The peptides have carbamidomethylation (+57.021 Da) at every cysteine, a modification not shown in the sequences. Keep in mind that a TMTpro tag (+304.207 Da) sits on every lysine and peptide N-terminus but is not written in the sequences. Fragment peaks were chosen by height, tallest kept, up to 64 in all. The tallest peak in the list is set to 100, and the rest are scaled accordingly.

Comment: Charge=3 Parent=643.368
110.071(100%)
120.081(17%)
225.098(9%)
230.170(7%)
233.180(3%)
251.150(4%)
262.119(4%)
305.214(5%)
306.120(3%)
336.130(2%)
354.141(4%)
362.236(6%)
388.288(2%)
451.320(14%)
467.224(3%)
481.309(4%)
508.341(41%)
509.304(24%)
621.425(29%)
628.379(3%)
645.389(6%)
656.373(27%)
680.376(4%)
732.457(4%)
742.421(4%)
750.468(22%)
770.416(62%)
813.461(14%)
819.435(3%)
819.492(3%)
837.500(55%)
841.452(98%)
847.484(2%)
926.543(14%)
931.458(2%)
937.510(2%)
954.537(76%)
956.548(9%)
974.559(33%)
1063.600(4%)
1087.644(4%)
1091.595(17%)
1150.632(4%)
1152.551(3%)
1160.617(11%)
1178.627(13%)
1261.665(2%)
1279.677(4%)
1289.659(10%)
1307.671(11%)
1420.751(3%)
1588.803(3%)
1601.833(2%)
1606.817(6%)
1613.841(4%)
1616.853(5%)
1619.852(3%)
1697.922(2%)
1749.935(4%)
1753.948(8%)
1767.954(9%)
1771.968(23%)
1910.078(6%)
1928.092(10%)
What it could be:
* GFFNALHSELGK (0.99)
Modifications: only the fixed ones; Formula: C77[13C]14H140N18[15N]4O23; Monoisotopic mass: 1927.0813 Da; Matched intensity: 87%; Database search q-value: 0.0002; Protein: Dehydrogenase/reductase 7 (Dhrs7, D4A0T8); Species: Rattus norvegicus; Measured neutral mass: 1927.082 Da; Residues whose order the peaks leave open: none
Explained peaks: y1 = 451.32, y2 = 508.34, y3 = 621.43, y4 = 750.47, y5 = 837.50, y6 = 974.56, y7 = 1087.64, b1 = 362.24, b2 = 509.30, b3 = 656.37, b4 = 770.42, b5 = 841.45, b6 = 954.54, b7 = 1091.60, b8 = 1178.63, b9 = 1307.67, b10 = 1420.75, y4-H2O = 732.46, y5-H2O = 819.49, y6-H2O = 956.55, b6-NH3 = 937.51, b8-H2O = 1160.62, b9-H2O = 1289.66, a2 = 481.31, a3 = 628.38, a4 = 742.42, a5 = 813.46, a6 = 926.54, a7 = 1063.60, a8 = 1150.63, a9 = 1279.68, prec = 1928.09, internal HS = 225.10, internal LH = 251.15, internal FN = 262.12, internal HSE-H2O = 336.13, internal HSE = 354.14, internal LHSE = 467.22, imm H = 110.07, imm F = 120.08, cleaved tag = 305.21

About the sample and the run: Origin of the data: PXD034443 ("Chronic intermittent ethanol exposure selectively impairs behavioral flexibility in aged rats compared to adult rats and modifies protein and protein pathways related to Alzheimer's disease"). Sample source (organism): Rattus norvegicus. Protease: trypsin. MS/MS acquired on Q Exactive HF.